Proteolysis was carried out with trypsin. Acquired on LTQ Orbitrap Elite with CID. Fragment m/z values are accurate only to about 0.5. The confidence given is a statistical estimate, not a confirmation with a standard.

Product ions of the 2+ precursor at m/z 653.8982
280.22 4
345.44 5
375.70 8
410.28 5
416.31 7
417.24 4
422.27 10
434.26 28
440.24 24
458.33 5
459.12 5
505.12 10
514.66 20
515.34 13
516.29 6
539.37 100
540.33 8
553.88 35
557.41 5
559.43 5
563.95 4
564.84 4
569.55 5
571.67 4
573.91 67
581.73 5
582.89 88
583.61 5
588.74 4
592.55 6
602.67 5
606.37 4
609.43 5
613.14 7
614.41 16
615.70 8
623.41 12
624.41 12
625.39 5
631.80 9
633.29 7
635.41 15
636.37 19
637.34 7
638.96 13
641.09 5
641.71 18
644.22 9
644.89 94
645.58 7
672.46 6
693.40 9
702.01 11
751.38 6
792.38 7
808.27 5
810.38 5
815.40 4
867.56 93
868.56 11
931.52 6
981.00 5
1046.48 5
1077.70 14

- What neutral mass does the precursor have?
  Computed: 1305.782 Da. Method: (m/z − 1.00728) × 2.

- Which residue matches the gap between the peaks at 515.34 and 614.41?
  The peaks are 99.07 apart, matching valine (V) with residue mass 99.07.

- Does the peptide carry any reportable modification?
  No modifications to list.

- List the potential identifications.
  #1 AASPLPGVVVAAVR (very strong)

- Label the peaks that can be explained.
  y4 (416.31), b5-H2O (422.27), y9^2 (434.26), b5 (440.24), y5 (515.34), y5 M+1 (516.29), y11^2 (539.37), y12-H2O^2 (573.91), y12^2 (582.89), y6 (614.41), prec-H2O^2 (644.89), b8 (693.40), b9 (792.38), y9 (867.56), y9 M+1 (868.56), y11 (1077.70)

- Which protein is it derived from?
  Phenylalanine--tRNA ligase beta subunit (pheT, A0A1E7YRB0), residues 39 to 52.